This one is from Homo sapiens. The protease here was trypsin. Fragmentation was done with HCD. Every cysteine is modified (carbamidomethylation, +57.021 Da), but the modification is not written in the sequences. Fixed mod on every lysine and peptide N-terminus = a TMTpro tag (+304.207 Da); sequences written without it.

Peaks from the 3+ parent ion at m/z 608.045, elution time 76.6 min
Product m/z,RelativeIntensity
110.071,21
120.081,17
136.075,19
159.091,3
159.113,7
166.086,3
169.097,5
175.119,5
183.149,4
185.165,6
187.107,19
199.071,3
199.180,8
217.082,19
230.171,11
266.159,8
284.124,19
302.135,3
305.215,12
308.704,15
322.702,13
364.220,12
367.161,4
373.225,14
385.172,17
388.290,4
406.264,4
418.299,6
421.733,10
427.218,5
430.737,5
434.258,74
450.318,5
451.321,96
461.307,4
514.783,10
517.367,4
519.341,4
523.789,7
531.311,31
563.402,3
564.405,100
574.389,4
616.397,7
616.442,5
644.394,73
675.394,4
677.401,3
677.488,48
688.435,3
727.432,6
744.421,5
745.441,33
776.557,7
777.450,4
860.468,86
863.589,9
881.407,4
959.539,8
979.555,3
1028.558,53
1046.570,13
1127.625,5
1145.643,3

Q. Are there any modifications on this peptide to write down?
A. No reportable modification.

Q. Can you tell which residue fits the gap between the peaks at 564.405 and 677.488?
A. Gap 113.083: leucine or isoleucine (L/I), residue mass 113.084.

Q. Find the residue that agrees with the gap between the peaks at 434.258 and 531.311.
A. Measured gap 97.053 versus residue mass 97.053: a match to proline (P).

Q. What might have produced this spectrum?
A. EPITDVSVIIK 0.99

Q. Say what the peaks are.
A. int(VS-CO) at 159.113 | int(VS-H2O) at 169.097 | int(VS) at 187.107 | int(TD-H2O) at 199.071 | int(TD) at 217.082 | int(DVS-H2O) at 284.124 | int(DVS) at 302.135 | cleaved tag at 305.215 | a1 at 406.264 | int(PITD) at 427.218 | b1 at 434.258 | y1 at 451.321 | b2 at 531.311 | y2 at 564.405 | a3 at 616.397 | b3 at 644.394 | y3 at 677.488 | b4-H2O at 727.432 | b4 at 745.441 | y4 at 776.557 | b5 at 860.468 | y5 at 863.589 | b6 at 959.539 | b7-H2O at 1028.558 | b7 at 1046.570 | b8-H2O at 1127.625 | b8 at 1145.643

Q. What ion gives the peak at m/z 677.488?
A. m/z 677.488 is labelled y3, which refers to the last 3 residues (IIK), charge 1+.

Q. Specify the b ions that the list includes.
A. b1, b2, b3, b4, b5, b6, b7 and b8.

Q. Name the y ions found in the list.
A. y1, y2, y3, y4 and y5.